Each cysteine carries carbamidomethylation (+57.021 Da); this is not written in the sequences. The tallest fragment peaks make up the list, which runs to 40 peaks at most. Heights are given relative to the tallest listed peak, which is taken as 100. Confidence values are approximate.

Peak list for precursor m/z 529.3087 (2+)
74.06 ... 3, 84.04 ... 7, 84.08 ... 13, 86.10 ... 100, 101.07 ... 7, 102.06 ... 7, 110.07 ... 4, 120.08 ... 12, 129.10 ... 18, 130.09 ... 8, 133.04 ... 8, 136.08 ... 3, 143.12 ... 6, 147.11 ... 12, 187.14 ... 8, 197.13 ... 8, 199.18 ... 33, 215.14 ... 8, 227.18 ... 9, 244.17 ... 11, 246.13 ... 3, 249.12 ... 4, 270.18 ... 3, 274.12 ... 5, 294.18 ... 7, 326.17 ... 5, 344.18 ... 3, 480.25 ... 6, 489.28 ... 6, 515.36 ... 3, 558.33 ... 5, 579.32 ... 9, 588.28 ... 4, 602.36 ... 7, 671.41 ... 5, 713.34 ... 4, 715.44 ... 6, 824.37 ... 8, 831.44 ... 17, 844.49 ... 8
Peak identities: y1 (147.11), y2 (244.17), y5 (558.33), y6 (671.41), y7 (831.44), b2 (227.18), y1-H2O (129.10), y1-NH3 (130.09), a2 (199.18), internal VP (197.13), internal IC-CO (246.13), internal IC (274.12), Q-NH3 immonium (84.04), K-NH3 immonium (84.08), L/I immonium (86.10), Q immonium (101.07), C(cam) immonium (133.04)
Possible sequences:
#1 IICLSQVPK (very high, 99%)
Modified residues: only the fixed ones
Formula: C47H84N12O13S
Calculated mass: 1056.6002 Da
Error: +2.5 ppm
Intensity explained: 67%
Bonds covered: 5 of 8
Protein's organism: Nematostella vectensis
Residues the ladder does not order: S5-V7

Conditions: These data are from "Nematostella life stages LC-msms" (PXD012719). Organism(s): Nematostella vectensis. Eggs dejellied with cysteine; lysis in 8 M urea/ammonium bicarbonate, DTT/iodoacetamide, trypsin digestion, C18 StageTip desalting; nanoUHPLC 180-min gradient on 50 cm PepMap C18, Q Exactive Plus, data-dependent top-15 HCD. Proteins were subjected to digestion with trypsin. Fragments with a clear isotope pattern were recalculated as singly charged ions.